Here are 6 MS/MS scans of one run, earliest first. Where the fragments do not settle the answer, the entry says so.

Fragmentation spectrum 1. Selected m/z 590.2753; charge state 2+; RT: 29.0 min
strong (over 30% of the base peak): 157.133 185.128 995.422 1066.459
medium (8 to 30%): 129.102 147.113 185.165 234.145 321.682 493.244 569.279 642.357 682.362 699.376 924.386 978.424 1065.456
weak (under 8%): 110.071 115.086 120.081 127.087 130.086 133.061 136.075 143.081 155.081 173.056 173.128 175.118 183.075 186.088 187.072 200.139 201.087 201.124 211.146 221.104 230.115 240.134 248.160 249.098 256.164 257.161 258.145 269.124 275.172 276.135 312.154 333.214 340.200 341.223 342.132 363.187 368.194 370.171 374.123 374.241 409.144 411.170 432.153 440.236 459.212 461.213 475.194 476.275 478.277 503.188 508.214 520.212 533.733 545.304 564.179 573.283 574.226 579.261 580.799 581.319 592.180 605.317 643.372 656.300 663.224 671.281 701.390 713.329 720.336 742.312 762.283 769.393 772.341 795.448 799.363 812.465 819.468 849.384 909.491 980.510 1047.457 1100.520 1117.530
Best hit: LAAN(-17.03)GGGYC(+57.02)VSK
Probability: 70%
Other possibilities: anything else (30%)
Explained peaks: 115.086 (internal-AA-CO), 129.102 (y1-H2O), 130.086 (y1-NH3), 136.075 (Y immonium), 143.081 (internal-AA), 147.113 (y1), 157.133 (a2), 185.128 (b2), 234.145 (y2), 256.164 (b3), 333.214 (y3), 493.244 (y4), 533.733 (y11²⁺), 656.300 (y5), 713.329 (y6), 924.386 (y9), 995.422 (y10), 1066.459 (y11)

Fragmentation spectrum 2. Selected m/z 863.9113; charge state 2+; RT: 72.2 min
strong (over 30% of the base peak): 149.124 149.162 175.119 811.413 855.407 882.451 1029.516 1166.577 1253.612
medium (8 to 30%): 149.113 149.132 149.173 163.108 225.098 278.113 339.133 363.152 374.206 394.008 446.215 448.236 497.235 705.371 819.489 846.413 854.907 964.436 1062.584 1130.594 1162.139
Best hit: ESTGVSHFATYVAAMR
Probability: 90%
PTMs: none; Chemical formula: C75H115N21O24S; Calculated monoisotopic mass: 1725.8145 Da; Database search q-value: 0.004
Explained peaks: 175.119 (y1), 225.098 (internal-SH), 448.236 (y4), 811.413 (y7), 854.907 (p-H2O²⁺), 855.407 (p-NH3²⁺), 882.451 (y8), 1029.516 (y9), 1166.577 (y10), 1253.612 (y11)

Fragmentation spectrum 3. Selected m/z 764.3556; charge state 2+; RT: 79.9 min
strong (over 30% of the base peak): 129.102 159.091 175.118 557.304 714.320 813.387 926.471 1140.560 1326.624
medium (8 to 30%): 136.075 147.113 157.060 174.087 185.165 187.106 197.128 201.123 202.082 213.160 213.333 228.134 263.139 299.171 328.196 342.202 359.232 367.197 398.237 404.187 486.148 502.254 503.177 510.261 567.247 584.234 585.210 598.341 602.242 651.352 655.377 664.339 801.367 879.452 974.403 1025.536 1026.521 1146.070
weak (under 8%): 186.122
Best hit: NSGEDVLVFYNDR
Probability: 99%
PTMs: none; Chemical formula: C66H98N18O24; Calculated monoisotopic mass: 1526.7001 Da; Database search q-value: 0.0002
Explained peaks: 136.075 (Y immonium), 174.087 (a2), 175.118 (y1), 185.165 (internal-VL-CO), 202.082 (b2), 213.160 (internal-VL), 404.187 (y3), 486.148 (b5-NH3), 503.177 (b5), 567.247 (y4), 584.234 (b6-H2O), 585.210 (b6-NH3), 602.242 (b6), 714.320 (y5), 813.387 (y6), 926.471 (y7), 1025.536 (y8), 1140.560 (y9), 1326.624 (y11)

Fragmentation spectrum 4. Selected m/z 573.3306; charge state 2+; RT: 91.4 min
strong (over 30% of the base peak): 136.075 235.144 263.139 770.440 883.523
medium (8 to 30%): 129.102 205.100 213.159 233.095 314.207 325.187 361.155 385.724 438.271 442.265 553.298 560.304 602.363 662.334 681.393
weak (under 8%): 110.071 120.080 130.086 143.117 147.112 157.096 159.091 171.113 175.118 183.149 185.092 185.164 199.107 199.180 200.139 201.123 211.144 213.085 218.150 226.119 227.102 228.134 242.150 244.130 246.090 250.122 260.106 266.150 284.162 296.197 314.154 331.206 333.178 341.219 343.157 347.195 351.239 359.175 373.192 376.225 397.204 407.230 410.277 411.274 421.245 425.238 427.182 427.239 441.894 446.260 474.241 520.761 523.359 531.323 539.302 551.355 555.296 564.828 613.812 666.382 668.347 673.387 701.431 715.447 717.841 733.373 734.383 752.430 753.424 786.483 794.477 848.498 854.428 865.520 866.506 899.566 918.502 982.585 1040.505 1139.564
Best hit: YVLPLNIDKA
Probability: 99%
PTMs: none; Chemical formula: C54H88N12O15; Calculated monoisotopic mass: 1144.6492 Da; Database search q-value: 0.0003
Explained peaks: 136.075 (Y immonium), 183.149 (internal-LP-CO), 185.164 (internal-VL-CO), 200.139 (y2-H2O), 201.123 (y2-NH3), 211.144 (internal-LP), 213.159 (internal-VL), 218.150 (y2), 228.134 (internal-LN), 235.144 (a2), 244.130 (internal-DK), 263.139 (b2), 325.187 (internal-PLN), 333.178 (y3), 341.219 (internal-LNI), 376.225 (b3), 385.724 (y7²⁺), 438.271 (internal-LPLN), 442.265 (y8²⁺), 446.260 (y4), 553.298 (internal-PLNID), 560.304 (y5), 673.387 (y6), 681.393 (internal-PLNIDK), 752.430 (y7-H2O), 770.440 (y7), 865.520 (y8-H2O), 883.523 (y8), 982.585 (y9)

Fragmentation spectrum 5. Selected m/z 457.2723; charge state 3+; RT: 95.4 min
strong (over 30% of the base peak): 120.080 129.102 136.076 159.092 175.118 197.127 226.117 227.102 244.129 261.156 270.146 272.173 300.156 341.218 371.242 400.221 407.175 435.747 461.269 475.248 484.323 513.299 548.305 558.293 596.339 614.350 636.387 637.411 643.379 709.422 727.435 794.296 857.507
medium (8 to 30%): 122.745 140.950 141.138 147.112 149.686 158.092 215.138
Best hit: unidentified

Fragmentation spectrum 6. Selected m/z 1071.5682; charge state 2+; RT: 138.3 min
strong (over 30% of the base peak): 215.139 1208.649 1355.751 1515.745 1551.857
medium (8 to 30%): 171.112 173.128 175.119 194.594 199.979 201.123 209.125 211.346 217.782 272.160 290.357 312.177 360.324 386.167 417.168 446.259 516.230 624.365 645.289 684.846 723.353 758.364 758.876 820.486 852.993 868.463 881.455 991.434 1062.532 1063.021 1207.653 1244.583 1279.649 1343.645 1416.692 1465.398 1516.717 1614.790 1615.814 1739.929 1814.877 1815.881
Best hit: SLAEDFAEQPIKDAVITVPV
Probability: 90%
PTMs: none; Chemical formula: C97H156N22O32; Calculated monoisotopic mass: 2141.1256 Da; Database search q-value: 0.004
Explained peaks: 173.128 (a2), 201.123 (b2), 215.139 (y2), 272.160 (b3), 516.230 (b5), 645.289 (b6-H2O), 758.364 (b14²⁺), 991.434 (b9), 1515.745 (b14), 1614.790 (b15)

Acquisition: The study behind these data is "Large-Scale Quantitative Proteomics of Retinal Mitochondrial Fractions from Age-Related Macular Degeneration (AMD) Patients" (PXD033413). The sample comes from Homo sapiens. Digestion protease: trypsin. Which instrument? Orbitrap Fusion Lumos.